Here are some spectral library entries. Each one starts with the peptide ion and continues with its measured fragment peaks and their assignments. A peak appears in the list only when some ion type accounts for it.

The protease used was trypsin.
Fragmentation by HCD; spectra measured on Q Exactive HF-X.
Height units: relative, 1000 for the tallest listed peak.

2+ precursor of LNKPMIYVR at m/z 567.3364
136.077   274 immonium Y
175.121   136 y1
211.111   45 b2-NH3
228.137   84 b2
243.149   118 internal NK
339.206   48 b3-NH3
389.723   46 y6^2
437.258   34 y3
453.772   140 y7^2
510.793   36 y8^2
681.382   68 y5
778.438   1000 y6
906.539   88 y7
P(correct): 0.99

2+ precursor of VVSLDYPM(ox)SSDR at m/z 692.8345
136.077   141 immonium Y
171.151   1000 a2
173.131   215 internal SL-CO
175.121   159 y1
199.147   552 b2
201.126   197 internal SL
229.121   75 internal LD
268.169   195 b3-H2O
286.180   252 b3
316.154   262 internal SLD
354.658   119 y6^2
644.307   247 y6-CH4SO
708.307   635 y6
807.372   156 y7-CH4SO
871.372   342 y7
922.402   169 y8-CH4SO
986.401   363 y8
1099.483   103 y9
1122.520   354 y10-CH4SO
1186.519   501 y10
P(correct): 0.99

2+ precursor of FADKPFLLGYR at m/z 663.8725
120.082   233 immonium F
136.077   83 immonium Y
175.121   65 y1
191.120   132 a2
219.116   115 b2
221.095   28 internal GY
244.132   274 internal DK
315.171   35 internal ADK
334.143   124 b3
395.208   59 y3
433.255   43 y7^2
497.304   93 y8^2
508.294   60 y4
554.819   35 y9^2
590.337   46 y10^2
621.380   46 y5
654.871   30 precursor-H2O^2
768.451   73 y6
865.504   1000 y7
993.602   47 y8
1108.627   79 y9
P(correct): 0.99

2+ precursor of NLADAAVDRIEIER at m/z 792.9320
175.121   537 y1
200.142   230 a2
228.137   191 b2
287.139   60 y2-NH3
299.175   77 b3
414.202   54 b4
417.251   194 y3
485.240   49 b5
556.279   46 b6
586.333   1000 y10^2
643.844   49 y11^2
659.383   63 y5
770.381   60 b8
783.929   99 precursor-H2O^2
784.419   674 precursor-NH3^2
815.485   159 y6
913.484   62 y7-NH3
1012.561   67 y8-NH3
1168.603   101 b11
1269.657   60 y11-NH3
1340.703   72 y12-NH3
1410.739   152 b13
P(correct): 0.99